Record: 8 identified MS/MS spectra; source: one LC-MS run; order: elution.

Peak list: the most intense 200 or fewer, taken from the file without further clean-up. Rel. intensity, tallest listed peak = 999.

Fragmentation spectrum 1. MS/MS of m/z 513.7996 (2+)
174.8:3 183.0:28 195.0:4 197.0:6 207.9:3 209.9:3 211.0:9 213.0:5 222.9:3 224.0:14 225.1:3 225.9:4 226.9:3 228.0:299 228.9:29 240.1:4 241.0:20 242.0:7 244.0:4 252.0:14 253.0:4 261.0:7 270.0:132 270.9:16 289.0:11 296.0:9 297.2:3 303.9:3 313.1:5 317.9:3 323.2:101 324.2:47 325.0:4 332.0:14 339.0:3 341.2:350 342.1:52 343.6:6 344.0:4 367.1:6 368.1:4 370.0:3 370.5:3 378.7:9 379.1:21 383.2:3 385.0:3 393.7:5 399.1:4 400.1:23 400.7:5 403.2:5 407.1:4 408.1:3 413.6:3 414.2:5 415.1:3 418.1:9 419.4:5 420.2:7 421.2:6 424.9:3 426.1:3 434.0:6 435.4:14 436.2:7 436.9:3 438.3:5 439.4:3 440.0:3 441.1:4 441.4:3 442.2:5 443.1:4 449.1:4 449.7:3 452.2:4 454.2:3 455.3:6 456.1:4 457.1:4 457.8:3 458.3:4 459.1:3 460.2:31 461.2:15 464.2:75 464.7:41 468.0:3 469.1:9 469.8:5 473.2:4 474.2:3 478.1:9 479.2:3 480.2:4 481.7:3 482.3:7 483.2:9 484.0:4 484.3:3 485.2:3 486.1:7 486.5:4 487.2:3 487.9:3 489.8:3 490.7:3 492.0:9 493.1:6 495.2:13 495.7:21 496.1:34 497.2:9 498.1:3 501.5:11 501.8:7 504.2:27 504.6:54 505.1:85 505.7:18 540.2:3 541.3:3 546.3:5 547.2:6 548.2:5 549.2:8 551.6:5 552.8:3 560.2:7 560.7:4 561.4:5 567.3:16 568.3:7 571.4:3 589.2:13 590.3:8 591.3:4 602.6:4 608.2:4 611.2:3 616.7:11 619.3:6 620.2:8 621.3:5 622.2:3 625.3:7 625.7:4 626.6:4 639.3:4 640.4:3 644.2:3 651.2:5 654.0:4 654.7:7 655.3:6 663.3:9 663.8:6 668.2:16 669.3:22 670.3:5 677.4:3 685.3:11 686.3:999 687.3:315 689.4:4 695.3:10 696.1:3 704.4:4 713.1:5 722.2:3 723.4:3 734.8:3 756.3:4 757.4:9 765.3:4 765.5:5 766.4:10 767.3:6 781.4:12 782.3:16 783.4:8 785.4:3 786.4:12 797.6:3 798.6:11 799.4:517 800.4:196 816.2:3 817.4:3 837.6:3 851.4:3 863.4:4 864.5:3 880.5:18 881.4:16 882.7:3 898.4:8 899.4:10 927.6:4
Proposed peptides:
1) VKIPEQANK (confidence 99%)
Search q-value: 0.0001 | Neutral mass: 1025.585 Da
What each peak is: y4 at 460.2, y6 at 686.3, y7 at 799.4, y7(2+) at 400.1, y8(2+) at 464.2, b2 at 228.0, b3 at 341.2, y6-NH3 at 669.3, b3-H2O at 323.2, precursor-H2O(2+) at 504.6, y6-NH3 isotope at 670.3, y6 isotope at 687.3, y7 isotope at 800.4

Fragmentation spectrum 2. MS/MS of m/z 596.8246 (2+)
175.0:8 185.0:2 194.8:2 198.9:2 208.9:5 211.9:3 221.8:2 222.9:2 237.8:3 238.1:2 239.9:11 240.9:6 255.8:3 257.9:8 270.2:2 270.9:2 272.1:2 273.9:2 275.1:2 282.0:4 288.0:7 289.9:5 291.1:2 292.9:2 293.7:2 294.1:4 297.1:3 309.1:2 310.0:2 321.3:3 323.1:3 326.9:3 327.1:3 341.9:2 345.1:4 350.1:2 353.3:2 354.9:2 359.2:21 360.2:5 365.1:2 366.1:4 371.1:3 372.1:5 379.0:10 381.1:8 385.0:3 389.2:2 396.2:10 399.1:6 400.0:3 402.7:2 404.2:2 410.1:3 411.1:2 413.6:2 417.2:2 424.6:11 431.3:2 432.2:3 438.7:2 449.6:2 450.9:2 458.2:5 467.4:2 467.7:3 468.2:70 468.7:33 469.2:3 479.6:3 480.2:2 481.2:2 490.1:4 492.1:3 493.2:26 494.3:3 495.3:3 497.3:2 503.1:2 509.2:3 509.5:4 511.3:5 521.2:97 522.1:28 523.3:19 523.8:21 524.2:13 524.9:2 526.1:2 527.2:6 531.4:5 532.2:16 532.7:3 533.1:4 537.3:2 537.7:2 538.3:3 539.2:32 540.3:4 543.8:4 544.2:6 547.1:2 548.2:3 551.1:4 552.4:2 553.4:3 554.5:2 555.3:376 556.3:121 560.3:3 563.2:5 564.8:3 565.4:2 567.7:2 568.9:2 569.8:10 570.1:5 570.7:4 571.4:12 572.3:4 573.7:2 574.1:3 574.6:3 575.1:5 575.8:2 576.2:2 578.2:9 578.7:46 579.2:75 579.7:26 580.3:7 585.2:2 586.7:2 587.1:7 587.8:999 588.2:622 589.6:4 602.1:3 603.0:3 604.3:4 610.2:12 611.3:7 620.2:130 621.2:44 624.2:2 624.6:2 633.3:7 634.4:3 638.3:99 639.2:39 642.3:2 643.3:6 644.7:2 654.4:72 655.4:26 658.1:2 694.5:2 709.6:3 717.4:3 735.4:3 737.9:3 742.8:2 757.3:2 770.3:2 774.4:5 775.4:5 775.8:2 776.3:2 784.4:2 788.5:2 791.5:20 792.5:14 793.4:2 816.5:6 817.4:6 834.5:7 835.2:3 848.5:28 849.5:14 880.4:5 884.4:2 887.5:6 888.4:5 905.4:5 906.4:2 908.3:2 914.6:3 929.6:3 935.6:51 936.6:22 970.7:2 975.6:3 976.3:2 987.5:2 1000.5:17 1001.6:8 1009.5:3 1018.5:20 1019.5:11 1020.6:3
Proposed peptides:
1) EQSGHVPVAIR (confidence 99%)
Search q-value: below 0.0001 | Neutral mass: 1191.635 Da
What each peak is: y3 at 359.2, y5 at 555.3, y6 at 654.4, y7 at 791.5, y8 at 848.5, y9 at 935.6, y9(2+) at 468.2, b5 at 539.2, b6 at 638.3, b5-H2O at 521.2, b6-H2O at 620.2, precursor-H2O(2+) at 587.8, y3 isotope at 360.2, b5 isotope at 540.3, y5 isotope at 556.3, b6 isotope at 639.2, y6 isotope at 655.4, y8 isotope at 849.5, y9 isotope at 936.6

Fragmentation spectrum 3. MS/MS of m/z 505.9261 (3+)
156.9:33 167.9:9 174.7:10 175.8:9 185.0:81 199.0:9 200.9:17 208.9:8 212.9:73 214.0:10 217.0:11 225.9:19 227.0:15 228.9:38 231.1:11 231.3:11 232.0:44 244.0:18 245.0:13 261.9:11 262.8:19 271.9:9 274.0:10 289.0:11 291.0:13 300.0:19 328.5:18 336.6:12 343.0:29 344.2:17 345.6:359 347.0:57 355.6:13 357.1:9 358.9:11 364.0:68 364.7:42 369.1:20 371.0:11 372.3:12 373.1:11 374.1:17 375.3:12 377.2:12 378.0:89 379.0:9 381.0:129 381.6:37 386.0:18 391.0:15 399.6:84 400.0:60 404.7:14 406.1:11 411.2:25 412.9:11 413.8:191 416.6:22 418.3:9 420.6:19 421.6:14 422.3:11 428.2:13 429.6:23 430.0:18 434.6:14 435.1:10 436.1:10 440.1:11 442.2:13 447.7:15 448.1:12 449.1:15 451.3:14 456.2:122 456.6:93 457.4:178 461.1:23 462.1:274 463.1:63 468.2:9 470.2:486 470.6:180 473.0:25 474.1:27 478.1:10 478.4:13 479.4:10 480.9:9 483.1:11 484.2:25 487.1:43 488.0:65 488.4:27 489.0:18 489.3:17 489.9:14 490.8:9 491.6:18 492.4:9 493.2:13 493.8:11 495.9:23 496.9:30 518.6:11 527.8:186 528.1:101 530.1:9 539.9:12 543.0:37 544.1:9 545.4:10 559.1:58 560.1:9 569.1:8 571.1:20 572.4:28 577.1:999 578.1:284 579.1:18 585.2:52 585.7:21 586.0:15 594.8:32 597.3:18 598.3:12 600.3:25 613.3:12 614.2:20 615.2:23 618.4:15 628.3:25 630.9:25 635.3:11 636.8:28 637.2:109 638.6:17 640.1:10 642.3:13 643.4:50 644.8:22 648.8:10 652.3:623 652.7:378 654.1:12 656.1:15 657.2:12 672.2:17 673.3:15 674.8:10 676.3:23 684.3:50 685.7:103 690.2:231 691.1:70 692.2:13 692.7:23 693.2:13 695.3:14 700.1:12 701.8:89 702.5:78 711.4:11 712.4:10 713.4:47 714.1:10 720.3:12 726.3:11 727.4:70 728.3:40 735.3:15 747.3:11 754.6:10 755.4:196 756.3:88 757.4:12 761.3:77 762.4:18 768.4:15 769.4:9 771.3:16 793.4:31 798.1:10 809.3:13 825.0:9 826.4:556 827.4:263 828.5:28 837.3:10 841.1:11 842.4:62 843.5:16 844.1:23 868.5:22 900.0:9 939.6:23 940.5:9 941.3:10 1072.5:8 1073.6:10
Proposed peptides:
1) IVDKDIAALDDDGR (confidence 99%)
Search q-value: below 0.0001 | Neutral mass: 1514.756 Da
What each peak is: y2 at 232.0, y3 at 347.0, y4 at 462.1, y5 at 577.1, y6 at 690.2, y6(2+) at 345.6, y7 at 761.3, y7(2+) at 381.0, y8(2+) at 416.6, y11(2+) at 594.8, y12(2+) at 652.3, y13(2+) at 701.8, b4 at 456.2, b6 at 684.3, b7 at 755.4, b7(2+) at 378.0, b8 at 826.4, b8(2+) at 413.8, b9 at 939.6, b9(2+) at 470.2, b10(2+) at 527.8, y5-H2O at 559.1, y4 isotope at 463.1, y5-H2O isotope at 560.1, y5 isotope at 578.1, y6 isotope at 691.1, b7 isotope at 756.3, y7 isotope at 762.4, b8 isotope at 827.4, b9 isotope at 940.5

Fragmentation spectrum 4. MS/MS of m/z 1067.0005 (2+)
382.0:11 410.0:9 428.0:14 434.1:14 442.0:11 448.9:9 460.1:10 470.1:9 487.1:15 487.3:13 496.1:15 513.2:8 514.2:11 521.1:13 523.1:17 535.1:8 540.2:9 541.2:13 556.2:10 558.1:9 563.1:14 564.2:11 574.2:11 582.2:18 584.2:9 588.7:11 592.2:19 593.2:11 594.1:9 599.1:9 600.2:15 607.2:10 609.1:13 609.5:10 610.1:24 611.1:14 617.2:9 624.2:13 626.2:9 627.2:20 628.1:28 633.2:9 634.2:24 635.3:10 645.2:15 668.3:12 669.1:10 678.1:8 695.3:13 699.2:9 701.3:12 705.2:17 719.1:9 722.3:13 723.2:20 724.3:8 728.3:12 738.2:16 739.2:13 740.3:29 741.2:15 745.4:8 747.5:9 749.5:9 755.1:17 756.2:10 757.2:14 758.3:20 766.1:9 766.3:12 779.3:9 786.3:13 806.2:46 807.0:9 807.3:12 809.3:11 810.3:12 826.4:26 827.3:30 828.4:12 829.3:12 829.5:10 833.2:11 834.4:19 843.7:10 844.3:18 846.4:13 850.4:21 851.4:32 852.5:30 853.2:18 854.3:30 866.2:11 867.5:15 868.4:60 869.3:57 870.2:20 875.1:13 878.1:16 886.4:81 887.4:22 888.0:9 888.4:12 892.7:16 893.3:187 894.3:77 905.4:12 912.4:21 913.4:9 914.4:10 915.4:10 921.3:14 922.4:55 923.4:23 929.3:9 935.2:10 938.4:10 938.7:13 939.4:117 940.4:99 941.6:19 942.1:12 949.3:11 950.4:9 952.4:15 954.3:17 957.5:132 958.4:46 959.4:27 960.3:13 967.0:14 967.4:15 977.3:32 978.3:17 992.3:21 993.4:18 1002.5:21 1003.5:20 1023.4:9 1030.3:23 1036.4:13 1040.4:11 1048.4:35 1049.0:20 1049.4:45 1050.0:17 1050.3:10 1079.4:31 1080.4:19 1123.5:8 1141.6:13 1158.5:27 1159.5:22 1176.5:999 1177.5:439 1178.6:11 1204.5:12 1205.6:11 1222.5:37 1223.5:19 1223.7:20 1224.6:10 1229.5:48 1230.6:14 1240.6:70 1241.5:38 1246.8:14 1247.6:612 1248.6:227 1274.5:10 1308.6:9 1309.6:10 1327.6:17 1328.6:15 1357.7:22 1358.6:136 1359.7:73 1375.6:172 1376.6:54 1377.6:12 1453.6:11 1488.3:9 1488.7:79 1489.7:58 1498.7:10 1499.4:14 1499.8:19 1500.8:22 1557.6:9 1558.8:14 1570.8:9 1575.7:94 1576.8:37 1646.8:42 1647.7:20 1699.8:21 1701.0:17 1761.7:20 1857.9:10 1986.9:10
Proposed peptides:
1) LSGNDASLQAPSVSGDAESAEK (confidence 99%)
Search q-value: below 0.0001 | Neutral mass: 2131.986 Da
What each peak is: y6 at 634.2, y8 at 806.2, y9 at 893.3, y10 at 992.3, y11 at 1079.4, y12 at 1176.5, y13 at 1247.6, y14 at 1375.6, y15 at 1488.7, y16 at 1575.7, y17 at 1646.8, b8 at 758.3, b9 at 886.4, b10 at 957.5, b13 at 1240.6, b18 at 1699.8, y12-H2O at 1158.5, y13-H2O at 1229.5, y14-H2O at 1357.7, y14-NH3 at 1358.6, b7-NH3 at 628.1, b8-H2O at 740.3, b9-H2O at 868.4, b10-H2O at 939.4, b13-H2O at 1222.5, y6 isotope at 635.3, b8-H2O isotope at 741.2, y8 isotope at 807.0, b9 isotope at 887.4, y9 isotope at 894.3, b10 isotope at 958.4, y11 isotope at 1080.4, y12 isotope at 1177.5, b13-H2O isotope at 1223.5, y13-H2O isotope at 1230.6, b13 isotope at 1241.5, y13 isotope at 1248.6, y14-NH3 isotope at 1359.7, y14 isotope at 1376.6, y15 isotope at 1489.7, y16 isotope at 1576.8, y17 isotope at 1647.7

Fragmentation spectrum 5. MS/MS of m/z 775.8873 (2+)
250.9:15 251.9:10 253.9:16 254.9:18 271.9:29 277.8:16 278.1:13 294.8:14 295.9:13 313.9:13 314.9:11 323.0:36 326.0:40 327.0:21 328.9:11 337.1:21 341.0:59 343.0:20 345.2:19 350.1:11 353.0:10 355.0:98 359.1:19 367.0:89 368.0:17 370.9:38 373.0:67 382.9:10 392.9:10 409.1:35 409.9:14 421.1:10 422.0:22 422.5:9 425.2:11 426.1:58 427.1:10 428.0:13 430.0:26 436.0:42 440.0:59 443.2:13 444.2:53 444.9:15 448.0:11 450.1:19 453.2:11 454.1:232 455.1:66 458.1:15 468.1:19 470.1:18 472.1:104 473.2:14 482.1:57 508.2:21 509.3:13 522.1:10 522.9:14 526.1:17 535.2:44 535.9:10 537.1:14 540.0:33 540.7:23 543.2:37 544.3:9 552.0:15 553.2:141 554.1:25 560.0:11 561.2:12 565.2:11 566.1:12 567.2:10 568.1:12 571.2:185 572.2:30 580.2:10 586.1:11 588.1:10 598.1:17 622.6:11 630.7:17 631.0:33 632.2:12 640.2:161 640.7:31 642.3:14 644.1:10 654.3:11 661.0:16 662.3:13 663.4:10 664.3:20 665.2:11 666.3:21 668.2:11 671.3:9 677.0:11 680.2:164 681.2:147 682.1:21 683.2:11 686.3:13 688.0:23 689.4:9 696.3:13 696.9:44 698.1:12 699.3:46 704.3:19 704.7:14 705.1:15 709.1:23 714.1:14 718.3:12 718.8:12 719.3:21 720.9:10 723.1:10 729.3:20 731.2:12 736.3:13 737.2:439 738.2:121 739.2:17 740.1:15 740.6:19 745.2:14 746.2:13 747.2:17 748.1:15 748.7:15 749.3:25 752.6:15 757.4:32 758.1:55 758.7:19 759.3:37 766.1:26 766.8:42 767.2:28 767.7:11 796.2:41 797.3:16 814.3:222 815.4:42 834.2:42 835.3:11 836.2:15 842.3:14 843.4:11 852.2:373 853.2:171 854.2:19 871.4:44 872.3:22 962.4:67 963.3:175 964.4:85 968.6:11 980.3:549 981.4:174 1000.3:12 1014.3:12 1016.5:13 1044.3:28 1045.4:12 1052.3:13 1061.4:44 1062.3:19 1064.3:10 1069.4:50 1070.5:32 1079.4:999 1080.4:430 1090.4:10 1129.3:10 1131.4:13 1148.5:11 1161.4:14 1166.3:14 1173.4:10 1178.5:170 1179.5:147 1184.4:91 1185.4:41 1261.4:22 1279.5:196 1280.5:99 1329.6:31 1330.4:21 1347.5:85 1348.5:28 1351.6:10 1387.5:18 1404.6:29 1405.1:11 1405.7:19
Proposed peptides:
1) TGITVVQDGPTDYGK (confidence 99%)
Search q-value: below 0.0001 | Neutral mass: 1549.760 Da
What each peak is: y3 at 367.0, y4 at 482.1, y6 at 680.2, y7 at 737.2, y8 at 852.2, y9 at 980.3, y10 at 1079.4, y11 at 1178.5, y12 at 1279.5, y12(2+) at 640.2, b4 at 373.0, b5 at 472.1, b6 at 571.2, b7 at 699.3, b8 at 814.3, b9 at 871.4, b11 at 1069.4, b12 at 1184.4, b13 at 1347.5, b14 at 1404.6, y8-H2O at 834.2, y9-H2O at 962.4, y9-NH3 at 963.3, y10-H2O at 1061.4, b4-H2O at 355.0, b5-H2O at 454.1, b6-H2O at 553.2, b8-H2O at 796.2, b13-H2O at 1329.6, a5 at 444.2, a6 at 543.2, precursor-H2O(2+) at 766.8, y3 isotope at 368.0, b5 isotope at 473.2, b6-H2O isotope at 554.1, b6 isotope at 572.2, y7 isotope at 738.2, b8 isotope at 815.4, y8-H2O isotope at 835.3, y8 isotope at 853.2, b9 isotope at 872.3, y9-NH3 isotope at 964.4, y9 isotope at 981.4, y10-H2O isotope at 1062.3, b11 isotope at 1070.5, y10 isotope at 1080.4, y11 isotope at 1179.5, b12 isotope at 1185.4, y12 isotope at 1280.5, b13 isotope at 1348.5

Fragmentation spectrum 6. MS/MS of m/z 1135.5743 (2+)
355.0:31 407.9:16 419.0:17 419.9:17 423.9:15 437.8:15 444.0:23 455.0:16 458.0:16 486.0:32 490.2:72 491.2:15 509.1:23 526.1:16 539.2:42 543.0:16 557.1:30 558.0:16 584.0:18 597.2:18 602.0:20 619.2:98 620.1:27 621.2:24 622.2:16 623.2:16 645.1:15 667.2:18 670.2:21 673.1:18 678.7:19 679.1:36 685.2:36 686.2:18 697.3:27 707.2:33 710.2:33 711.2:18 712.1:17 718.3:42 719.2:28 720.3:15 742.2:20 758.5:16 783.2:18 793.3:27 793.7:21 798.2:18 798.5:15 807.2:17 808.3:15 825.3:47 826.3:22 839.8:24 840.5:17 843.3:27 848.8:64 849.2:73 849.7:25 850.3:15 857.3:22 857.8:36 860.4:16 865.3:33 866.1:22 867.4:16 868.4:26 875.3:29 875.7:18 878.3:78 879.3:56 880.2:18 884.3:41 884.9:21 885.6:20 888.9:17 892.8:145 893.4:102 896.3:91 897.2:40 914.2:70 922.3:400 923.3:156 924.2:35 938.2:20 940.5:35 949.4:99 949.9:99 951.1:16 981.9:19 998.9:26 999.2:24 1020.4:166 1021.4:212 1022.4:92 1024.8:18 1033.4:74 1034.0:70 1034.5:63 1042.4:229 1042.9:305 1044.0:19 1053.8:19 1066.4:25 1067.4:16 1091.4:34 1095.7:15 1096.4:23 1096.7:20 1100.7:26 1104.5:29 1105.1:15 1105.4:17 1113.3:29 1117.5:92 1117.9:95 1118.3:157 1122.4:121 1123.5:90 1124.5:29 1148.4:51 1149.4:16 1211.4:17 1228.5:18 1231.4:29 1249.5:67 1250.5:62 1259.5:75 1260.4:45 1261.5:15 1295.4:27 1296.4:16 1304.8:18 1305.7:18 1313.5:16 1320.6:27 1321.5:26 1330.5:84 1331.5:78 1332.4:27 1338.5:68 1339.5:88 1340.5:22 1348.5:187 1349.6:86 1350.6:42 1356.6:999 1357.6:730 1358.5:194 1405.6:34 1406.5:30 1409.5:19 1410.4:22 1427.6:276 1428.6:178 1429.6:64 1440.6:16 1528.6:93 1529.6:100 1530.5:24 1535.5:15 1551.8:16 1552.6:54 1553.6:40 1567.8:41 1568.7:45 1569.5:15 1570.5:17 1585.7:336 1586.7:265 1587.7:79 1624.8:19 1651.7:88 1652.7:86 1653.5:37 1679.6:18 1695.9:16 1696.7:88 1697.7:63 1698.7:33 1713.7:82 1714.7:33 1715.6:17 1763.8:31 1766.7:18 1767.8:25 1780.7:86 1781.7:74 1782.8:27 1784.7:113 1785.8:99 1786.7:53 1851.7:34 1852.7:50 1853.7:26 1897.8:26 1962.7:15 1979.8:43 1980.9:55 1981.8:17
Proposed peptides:
1) ADSVIAQGTAPHTVGFVEAQGSK (confidence 99%)
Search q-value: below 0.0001 | Neutral mass: 2269.134 Da
What each peak is: y5 at 490.2, y6 at 619.2, y7 at 718.3, y8 at 865.3, y9 at 922.3, y10 at 1021.4, y11 at 1122.4, y12 at 1259.5, y13 at 1356.6, y14 at 1427.6, y15 at 1528.6, y16 at 1585.7, y17 at 1713.7, y17(2+) at 857.3, y18 at 1784.7, y18(2+) at 892.8, y19 at 1897.8, y19(2+) at 949.9, y20(2+) at 998.9, y21(2+) at 1042.9, b6 at 557.1, b7 at 685.2, b9 at 843.3, b12 at 1148.4, b13 at 1249.5, b14 at 1348.5, b15 at 1405.6, b16 at 1552.6, b17 at 1651.7, b18 at 1780.7, b19 at 1851.7, b20 at 1979.8, y11-H2O at 1104.5, y13-H2O at 1338.5, y13-NH3 at 1339.5, y16-NH3 at 1568.7, y17-NH3 at 1696.7, y18-NH3 at 1767.8, b4-H2O at 355.0, b6-H2O at 539.2, b9-H2O at 825.3, b10-H2O at 896.3, b13-H2O at 1231.4, b14-H2O at 1330.5, b18-NH3 at 1763.8, a14 at 1320.6, y5 isotope at 491.2, y6 isotope at 620.1, b7 isotope at 686.2, y8 isotope at 866.1, y9 isotope at 923.3, y10 isotope at 1022.4, y11 isotope at 1123.5, b12 isotope at 1149.4, b13 isotope at 1250.5, y12 isotope at 1260.4, y13-NH3 isotope at 1340.5, b14 isotope at 1349.6, y13 isotope at 1357.6, b15 isotope at 1406.5, y14 isotope at 1428.6, y15 isotope at 1529.6, b16 isotope at 1553.6, y16 isotope at 1586.7, b17 isotope at 1652.7, y17-NH3 isotope at 1697.7, y17 isotope at 1714.7, b18 isotope at 1781.7, y18 isotope at 1785.8, b20 isotope at 1980.9

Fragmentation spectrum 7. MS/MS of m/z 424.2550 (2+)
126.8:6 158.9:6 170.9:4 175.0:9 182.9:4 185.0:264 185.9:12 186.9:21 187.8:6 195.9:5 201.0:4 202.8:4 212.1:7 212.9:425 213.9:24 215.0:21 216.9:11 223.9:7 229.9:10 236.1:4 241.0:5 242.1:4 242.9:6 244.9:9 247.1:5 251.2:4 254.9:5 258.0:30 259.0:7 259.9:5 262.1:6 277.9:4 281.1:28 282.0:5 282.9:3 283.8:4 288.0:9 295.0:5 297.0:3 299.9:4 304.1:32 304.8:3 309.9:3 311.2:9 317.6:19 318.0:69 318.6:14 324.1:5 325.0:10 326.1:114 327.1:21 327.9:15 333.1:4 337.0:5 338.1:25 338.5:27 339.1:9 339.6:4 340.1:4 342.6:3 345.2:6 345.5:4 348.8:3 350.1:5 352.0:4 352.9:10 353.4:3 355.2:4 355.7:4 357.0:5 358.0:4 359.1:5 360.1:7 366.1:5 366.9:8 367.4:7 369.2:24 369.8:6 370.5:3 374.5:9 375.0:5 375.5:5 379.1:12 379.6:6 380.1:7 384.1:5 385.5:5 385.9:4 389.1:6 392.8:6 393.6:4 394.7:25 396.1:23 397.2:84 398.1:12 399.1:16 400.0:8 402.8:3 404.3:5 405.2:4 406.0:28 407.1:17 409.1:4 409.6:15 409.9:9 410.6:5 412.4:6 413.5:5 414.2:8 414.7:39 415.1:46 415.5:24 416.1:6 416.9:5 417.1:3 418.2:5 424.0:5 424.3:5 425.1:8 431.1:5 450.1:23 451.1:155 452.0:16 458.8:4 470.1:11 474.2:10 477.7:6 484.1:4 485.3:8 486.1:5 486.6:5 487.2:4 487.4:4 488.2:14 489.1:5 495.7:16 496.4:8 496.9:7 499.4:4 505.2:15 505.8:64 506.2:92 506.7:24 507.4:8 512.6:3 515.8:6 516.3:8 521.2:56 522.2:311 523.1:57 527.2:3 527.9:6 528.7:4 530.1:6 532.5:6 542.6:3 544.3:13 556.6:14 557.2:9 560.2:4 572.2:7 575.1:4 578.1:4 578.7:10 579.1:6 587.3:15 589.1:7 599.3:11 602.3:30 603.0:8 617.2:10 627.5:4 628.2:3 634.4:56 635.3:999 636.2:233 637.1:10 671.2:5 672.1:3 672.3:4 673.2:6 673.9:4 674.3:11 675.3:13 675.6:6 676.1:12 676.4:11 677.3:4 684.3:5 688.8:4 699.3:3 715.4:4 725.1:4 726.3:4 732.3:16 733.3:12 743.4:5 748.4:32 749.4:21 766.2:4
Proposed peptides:
1) VLLAFER (confidence 99%)
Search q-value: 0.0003 | Neutral mass: 846.495 Da
What each peak is: y2 at 304.1, y3 at 451.1, y4 at 522.2, y5 at 635.3, y6 at 748.4, b2 at 212.9, b3 at 326.1, b4 at 397.2, a2 at 185.0, a4 at 369.2, b4 isotope at 398.1, y3 isotope at 452.0, y4 isotope at 523.1, y5 isotope at 636.2

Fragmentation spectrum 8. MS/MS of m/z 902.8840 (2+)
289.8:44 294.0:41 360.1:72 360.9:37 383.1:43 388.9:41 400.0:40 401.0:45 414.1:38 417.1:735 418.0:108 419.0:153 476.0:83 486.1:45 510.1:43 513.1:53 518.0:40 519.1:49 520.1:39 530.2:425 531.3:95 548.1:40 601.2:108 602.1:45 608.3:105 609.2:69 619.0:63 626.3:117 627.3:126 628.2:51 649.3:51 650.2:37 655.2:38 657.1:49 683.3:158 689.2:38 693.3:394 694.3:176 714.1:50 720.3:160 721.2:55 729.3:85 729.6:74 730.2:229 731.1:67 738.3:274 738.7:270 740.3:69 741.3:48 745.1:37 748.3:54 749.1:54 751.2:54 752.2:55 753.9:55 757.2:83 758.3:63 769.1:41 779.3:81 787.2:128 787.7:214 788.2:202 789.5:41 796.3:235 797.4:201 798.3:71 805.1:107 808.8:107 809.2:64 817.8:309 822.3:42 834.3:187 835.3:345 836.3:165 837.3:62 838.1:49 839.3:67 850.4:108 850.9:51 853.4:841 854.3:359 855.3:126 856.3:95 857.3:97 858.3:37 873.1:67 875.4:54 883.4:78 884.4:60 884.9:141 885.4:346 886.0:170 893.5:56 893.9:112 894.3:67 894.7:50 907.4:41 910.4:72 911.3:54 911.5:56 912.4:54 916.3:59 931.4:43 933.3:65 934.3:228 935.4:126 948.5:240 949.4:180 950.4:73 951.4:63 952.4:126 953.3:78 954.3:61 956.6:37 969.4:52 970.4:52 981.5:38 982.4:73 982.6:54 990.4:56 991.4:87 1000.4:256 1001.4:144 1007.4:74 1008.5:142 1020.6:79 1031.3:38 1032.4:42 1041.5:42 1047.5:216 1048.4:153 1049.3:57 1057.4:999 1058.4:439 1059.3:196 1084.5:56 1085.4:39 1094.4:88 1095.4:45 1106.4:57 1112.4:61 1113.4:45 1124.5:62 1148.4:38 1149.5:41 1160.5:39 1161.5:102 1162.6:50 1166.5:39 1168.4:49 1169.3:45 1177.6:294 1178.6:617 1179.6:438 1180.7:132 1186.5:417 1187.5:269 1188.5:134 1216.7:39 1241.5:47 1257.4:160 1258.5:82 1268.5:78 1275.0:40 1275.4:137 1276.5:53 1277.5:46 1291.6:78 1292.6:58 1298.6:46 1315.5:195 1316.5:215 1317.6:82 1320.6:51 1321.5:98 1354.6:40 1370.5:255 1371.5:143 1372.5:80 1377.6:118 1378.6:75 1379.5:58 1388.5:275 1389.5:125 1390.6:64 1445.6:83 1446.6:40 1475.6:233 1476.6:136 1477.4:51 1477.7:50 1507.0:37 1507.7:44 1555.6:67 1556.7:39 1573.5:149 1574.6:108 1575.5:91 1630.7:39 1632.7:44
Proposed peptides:
1) ETVC(cam)EEGFC(cam)YLGQGR (confidence 99%)
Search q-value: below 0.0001 | Neutral mass: 1803.753 Da
What each peak is: y3 at 360.1, y4 at 417.1, y5 at 530.2, y6 at 693.3, y7 at 853.4, y8 at 1000.4, y9 at 1057.4, y10 at 1186.5, y11 at 1315.5, y12 at 1475.6, y12(2+) at 738.3, y13 at 1574.6, b6 at 748.3, b7 at 805.1, b8 at 952.4, b9 at 1112.4, b10 at 1275.4, b11 at 1388.5, b12 at 1445.6, b13 at 1573.5, y10-H2O at 1168.4, y11-NH3 at 1298.6, b5-H2O at 601.2, b6-H2O at 730.2, b7-H2O at 787.2, b8-H2O at 934.3, b9-H2O at 1094.4, b10-H2O at 1257.4, b11-H2O at 1370.5, b13-H2O at 1555.6, a6 at 720.3, precursor-H2O(2+) at 893.9, y4 isotope at 418.0, y5 isotope at 531.3, b5-H2O isotope at 602.1, y6 isotope at 694.3, b6-H2O isotope at 731.1, y7 isotope at 854.3, b8-H2O isotope at 935.4, b8 isotope at 953.3, y8 isotope at 1001.4, y9 isotope at 1058.4, b9-H2O isotope at 1095.4, b9 isotope at 1113.4, y10 isotope at 1187.5, b10-H2O isotope at 1258.5, b10 isotope at 1276.5, b11-H2O isotope at 1371.5, b11 isotope at 1389.5, b12 isotope at 1446.6, y12 isotope at 1476.6, y13 isotope at 1575.5

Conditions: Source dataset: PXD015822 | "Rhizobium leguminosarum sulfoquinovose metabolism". The biological material was derived from Rhizobium cf. leguminosarum. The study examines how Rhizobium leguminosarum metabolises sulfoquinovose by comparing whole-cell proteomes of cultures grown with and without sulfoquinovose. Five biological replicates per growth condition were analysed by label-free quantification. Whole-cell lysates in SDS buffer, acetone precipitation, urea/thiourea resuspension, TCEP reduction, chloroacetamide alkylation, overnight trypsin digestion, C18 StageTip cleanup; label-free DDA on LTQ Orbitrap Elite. Cleavage enzyme: trypsin. Instrument: LTQ Orbitrap Elite; fragmentation: CID. Expect fragment mass errors of up to 0.5 m/z.